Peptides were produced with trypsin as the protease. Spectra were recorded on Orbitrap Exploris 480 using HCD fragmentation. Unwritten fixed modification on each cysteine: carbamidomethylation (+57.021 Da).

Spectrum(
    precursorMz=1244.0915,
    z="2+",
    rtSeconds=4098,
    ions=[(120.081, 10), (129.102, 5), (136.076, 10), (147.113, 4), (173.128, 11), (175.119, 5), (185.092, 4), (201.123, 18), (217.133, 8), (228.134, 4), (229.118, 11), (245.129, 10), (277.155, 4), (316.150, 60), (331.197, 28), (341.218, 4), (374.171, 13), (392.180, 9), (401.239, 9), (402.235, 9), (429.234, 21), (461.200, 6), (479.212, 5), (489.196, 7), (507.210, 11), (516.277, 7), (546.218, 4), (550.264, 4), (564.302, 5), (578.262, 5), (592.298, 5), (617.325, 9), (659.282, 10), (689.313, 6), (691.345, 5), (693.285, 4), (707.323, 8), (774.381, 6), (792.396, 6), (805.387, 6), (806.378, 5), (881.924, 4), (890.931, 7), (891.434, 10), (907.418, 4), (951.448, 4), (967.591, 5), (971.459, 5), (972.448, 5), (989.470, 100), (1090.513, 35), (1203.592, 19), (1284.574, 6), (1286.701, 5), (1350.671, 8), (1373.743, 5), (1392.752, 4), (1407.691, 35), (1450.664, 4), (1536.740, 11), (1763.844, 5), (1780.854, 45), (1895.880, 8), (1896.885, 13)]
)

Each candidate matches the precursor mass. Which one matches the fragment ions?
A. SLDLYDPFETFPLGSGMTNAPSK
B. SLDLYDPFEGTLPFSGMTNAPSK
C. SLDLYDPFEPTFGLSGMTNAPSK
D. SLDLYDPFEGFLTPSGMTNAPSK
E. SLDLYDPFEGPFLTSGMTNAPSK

D, i.e. SLDLYDPFEGFLTPSGMTNAPSK. A count of matched b and y ions gives 17 for A, 18 for B, 17 for C, 22 for D and 18 for E.

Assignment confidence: 0.99
Marked peaks: 120.08 = imm F, 129.10 = y1-H2O, 136.08 = imm Y, 147.11 = y1, 173.13 = a2, 185.09 = int(PS), 201.12 = b2, 217.13 = int(PF-CO), 229.12 = int(LD), 245.13 = int(PF), 277.16 = int(LY), 316.15 = b3, 331.20 = y3, 374.17 = int(PFE), 392.18 = int(DLY), 401.24 = a4, 402.24 = y4, 429.23 = b4, 489.20 = int(DPFE), 507.21 = int(DLYD), 516.28 = y5, 564.30 = a5, 578.26 = int(PFEGF), 592.30 = b5, 617.33 = y6, 689.31 = b6-H2O, 691.35 = int(PFEGFL), 707.32 = b6, 805.39 = y8, 881.92 = y17-H2O^2, 890.93 = y17^2, 891.43 = y17^2 isotope, 951.45 = b8, 971.46 = y10-H2O, 972.45 = y10-NH3, 989.47 = y10, 1090.51 = y11, 1203.59 = y12, 1284.57 = b11, 1350.67 = y13, 1407.69 = y14, 1536.74 = y15, 1780.85 = y17, 1895.88 = y18, 1896.89 = y18 isotope